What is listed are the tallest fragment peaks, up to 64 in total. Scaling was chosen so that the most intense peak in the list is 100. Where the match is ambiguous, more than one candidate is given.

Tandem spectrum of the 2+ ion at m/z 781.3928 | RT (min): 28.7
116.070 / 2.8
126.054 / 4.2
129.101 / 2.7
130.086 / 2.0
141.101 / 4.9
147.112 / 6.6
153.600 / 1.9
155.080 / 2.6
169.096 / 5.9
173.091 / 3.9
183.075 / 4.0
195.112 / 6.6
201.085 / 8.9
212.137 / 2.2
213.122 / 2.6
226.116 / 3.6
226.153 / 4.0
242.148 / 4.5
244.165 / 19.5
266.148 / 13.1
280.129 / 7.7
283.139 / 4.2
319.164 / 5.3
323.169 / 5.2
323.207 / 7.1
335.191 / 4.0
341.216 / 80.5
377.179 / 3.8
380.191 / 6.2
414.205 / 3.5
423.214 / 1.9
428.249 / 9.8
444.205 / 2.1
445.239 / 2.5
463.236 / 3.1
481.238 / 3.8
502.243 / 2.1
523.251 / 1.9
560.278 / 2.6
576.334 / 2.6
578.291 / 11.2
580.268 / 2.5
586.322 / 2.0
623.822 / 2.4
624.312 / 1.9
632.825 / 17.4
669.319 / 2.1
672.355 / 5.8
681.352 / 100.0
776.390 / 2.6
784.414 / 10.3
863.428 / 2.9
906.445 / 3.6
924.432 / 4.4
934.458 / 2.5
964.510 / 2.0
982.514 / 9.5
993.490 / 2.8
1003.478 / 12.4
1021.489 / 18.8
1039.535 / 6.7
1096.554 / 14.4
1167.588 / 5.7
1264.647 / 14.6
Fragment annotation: y1 +K = 147.112; y2 +P = 244.165; y3 +P = 341.216; y4 +S = 428.249; y6 +SA = 586.322; y8 +PT = 784.414; y10 +PT = 982.514; y11 +G = 1039.535; y12 +G = 1096.554; y13 +A = 1167.588; y14 +P = 1264.647; y14 2+ = 632.825; y15 2+ +P = 681.352; b2 +EA = 201.085; b6 = 523.251; b7 +G = 580.268; y1-H2O = 129.101; y1-NH3 = 130.086; y2-H2O = 226.153; y3-H2O = 323.207; y10-H2O = 964.510; y14-H2O 2+ = 623.822; y14-NH3 2+ = 624.312; b2-H2O = 183.075; b3-H2O = 280.129; b4-H2O = 377.179; a2 = 173.091; AP-CO internal = 141.101; GP internal = 155.080; AP internal = 169.096; PP internal = 195.112; PAG internal = 226.116; APP internal = 266.148; PAGG internal = 283.139; PPAG internal = 323.169; PPAGG internal = 380.191; PTSAS internal = 444.205; PAGGPT internal = 481.238
Suggested sequence: EAPPAGGPTPTSASPPK
Match confidence: very strong, 99%
Could also be: none
Modifications: none; Formula: C68H108N18O24; Calculated monoisotopic mass: 1560.7784 Da; Precursor mass error: -4.7 ppm; Matched intensity: 78%; Backbone bonds with an ion: 12 of 16; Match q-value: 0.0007; Source protein: Outer membrane protein beta-barrel domain-containing protein (NITMOv2_4554, A0A0K2GJ06); Location: 27-43; Neutral mass: 1560.771 Da; Residues whose order the peaks leave open: E1-A2, P8-T9, P10-T11, S12-A13

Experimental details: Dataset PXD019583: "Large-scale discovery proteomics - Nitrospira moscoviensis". Material from Nitrospira moscoviensis was analysed. The sample: run type: fraction series; strain: M-1; genome: NZ_CP011801.1; material: cells; medium: NOB mineral salts medium with nitrite; setting: membrane bioreactor, steady state; extract: soluble protein fraction, high pH reversed-phase fractionated; fraction: high pH fraction 2. Enzymatic digestion was performed using trypsin. Instrument = Q Exactive.